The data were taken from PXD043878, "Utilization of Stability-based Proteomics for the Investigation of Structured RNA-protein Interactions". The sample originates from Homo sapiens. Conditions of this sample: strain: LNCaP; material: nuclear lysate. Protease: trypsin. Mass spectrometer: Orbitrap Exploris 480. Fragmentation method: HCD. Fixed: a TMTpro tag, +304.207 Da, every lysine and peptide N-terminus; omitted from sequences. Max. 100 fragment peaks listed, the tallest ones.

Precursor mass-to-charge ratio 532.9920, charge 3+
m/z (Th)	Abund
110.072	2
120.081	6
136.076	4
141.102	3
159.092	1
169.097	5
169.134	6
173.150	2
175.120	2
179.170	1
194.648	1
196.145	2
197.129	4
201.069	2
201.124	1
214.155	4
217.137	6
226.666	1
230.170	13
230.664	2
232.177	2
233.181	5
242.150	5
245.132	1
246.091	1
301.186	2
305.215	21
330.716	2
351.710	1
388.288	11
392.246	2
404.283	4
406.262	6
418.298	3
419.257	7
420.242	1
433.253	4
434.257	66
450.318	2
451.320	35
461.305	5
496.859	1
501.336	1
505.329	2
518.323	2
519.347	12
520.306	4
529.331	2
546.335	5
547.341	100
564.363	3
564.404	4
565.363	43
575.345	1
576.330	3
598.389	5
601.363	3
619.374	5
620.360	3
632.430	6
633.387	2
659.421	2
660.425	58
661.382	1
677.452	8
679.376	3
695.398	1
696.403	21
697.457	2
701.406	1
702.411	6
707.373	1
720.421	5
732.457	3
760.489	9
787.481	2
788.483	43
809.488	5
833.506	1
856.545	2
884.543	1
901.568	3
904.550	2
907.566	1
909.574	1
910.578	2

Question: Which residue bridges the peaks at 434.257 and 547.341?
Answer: Gap: 113.084 | Match: leucine or isoleucine (L/I) | Residue mass: 113.084

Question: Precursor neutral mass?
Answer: 1595.954 Da, calculated as (m/z − 1.00728) × 3.

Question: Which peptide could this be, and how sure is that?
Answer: EILQIMNK
Match confidence: near certain
Other candidates: none found

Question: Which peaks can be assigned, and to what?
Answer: 214.155 int(LQ-CO), 217.137 int(IM-CO), 242.150 int(LQ), 245.132 int(IM), 246.091 int(MN), 305.215 tag ion, 406.262 a1, 434.257 b1, 451.320 y1, 519.347 a2, 529.331 b2-H2O, 547.341 b2, 565.363 y2, 632.430 a3, 660.425 b3, 679.376 y3-NH3, 696.403 y3, 760.489 a4, 788.483 b4, 809.488 y4, 884.543 b5-NH3, 901.568 b5

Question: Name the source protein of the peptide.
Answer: Polyribonucleotide nucleotidyltransferase 1, mitochondrial (PNPT1, Q8TCS8), residues 584 to 591.